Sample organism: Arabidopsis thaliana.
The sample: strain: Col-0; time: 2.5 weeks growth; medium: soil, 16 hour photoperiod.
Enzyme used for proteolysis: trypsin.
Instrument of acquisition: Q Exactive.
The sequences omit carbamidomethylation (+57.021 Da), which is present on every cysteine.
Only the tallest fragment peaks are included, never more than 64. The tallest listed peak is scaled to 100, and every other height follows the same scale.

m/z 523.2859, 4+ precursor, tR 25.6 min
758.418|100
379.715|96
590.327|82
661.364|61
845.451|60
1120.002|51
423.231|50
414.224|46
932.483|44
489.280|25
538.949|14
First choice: GRFAAASSSLLPSSHLVSFR (0.60)
Observed mass: 2089.114 Da
Labelled peaks: 758.418 -> y6, 379.715 -> y6 2+, 845.451 -> y7 +S, 423.231 -> y7 2+, 932.483 -> y8 +S, 414.224 -> b4-H2O